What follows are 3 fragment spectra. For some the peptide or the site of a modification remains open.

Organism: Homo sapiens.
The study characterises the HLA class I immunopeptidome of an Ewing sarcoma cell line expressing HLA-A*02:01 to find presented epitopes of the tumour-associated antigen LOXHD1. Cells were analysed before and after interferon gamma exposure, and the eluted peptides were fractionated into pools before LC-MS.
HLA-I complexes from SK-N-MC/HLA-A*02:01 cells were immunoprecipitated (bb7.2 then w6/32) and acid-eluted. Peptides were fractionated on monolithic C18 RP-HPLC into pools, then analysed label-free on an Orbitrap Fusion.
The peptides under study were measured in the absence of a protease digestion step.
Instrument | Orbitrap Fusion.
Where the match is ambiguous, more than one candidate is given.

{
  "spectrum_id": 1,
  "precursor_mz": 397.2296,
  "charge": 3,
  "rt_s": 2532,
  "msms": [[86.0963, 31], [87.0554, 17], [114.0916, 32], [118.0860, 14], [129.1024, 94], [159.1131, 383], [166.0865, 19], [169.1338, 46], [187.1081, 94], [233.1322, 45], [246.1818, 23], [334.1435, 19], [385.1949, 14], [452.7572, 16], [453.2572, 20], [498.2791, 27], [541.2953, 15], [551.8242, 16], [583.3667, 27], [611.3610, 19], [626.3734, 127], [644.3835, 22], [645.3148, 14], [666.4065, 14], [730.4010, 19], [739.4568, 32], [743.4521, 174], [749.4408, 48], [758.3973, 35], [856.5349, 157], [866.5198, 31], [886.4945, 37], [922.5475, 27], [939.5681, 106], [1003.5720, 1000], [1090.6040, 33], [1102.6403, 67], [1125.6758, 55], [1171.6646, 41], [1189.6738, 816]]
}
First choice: SVM(ox)LGGRNIKV [99%]
Taxon: Homo sapiens
Observed mass: 1188.667 Da
Peak labels: 86.0963 = imm(L/I) | 87.0554 = imm(N) | 118.0860 = y1 | 159.1131 = a2 | 187.1081 = b2 | 246.1818 = y2 | 334.1435 = b3 | 385.1949 = internal GGRN | 551.8242 = y10(2+) | 743.4521 = y7 | 856.5349 = y8 | 939.5681 = y9-CH4SO | 1003.5720 = y9 | 1102.6403 = y10 | 1189.6738 = precursor

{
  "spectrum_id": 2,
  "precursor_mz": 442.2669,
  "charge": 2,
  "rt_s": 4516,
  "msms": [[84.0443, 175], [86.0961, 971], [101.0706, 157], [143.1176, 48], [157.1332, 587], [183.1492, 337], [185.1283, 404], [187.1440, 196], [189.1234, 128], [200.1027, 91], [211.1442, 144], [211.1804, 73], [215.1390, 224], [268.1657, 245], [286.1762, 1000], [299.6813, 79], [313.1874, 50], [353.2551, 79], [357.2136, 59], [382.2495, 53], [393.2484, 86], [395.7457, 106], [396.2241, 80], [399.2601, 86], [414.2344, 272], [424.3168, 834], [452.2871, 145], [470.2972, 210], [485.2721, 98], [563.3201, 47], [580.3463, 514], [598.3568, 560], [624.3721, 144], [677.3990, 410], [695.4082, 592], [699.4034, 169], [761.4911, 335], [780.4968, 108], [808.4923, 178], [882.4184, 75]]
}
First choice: ALTLAQPLG [70%]; or TLAQAPIGL [30%]
More than one sequence is compatible with the scan.
Observed mass: 882.519 Da
Peak labels, assuming the first: 84.0443 = imm(Q-NH3) | 86.0961 = imm(L/I) | 101.0706 = imm(Q) | 157.1332 = a2 | 183.1492 = internal PL-CO | 185.1283 = b2 | 187.1440 = internal LT-CO | 189.1234 = y2 | 200.1027 = internal AQ | 211.1442 = internal PL | 215.1390 = internal LT | 268.1657 = b3-H2O | 286.1762 = b3 | 313.1874 = internal LAQ | 396.2241 = y4-H2O | 399.2601 = b4 | 414.2344 = y4 | 452.2871 = b5-H2O | 470.2972 = b5 | 485.2721 = y5 | 580.3463 = b6-H2O | 598.3568 = b6 | 677.3990 = b7-H2O | 695.4082 = b7 | 699.4034 = y7 | 780.4968 = a8 | 808.4923 = b8

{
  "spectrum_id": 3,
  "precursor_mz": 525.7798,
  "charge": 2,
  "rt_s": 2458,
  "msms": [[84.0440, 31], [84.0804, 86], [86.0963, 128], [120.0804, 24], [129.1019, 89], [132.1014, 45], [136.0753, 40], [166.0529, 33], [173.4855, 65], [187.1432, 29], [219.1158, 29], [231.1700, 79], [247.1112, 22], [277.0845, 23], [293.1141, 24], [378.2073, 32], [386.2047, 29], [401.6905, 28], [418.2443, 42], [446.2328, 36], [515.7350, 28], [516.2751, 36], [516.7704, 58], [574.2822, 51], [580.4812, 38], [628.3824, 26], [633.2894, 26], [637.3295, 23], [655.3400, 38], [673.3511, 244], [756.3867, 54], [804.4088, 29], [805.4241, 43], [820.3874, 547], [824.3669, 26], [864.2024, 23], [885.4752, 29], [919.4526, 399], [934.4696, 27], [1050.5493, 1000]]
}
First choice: KQESTVM(ox)VL [99%]
Taxon: Homo sapiens
Observed mass: 1049.545 Da
Peak labels: 84.0440 = imm(E-H2O) | 84.0804 = imm(K-NH3) | 86.0963 = imm(L/I) | 132.1014 = y1 | 219.1158 = internal VM(ox)-CO | 231.1700 = y2 | 247.1112 = internal VM(ox) | 378.2073 = y3 | 386.2047 = b3 | 401.6905 = b7-H2O(2+) | 516.7704 = precursor-H2O(2+) | 574.2822 = b5 | 655.3400 = b6-H2O | 673.3511 = b6 | 756.3867 = b7-CH4SO | 820.3874 = b7 | 919.4526 = b8 | 1050.5493 = precursor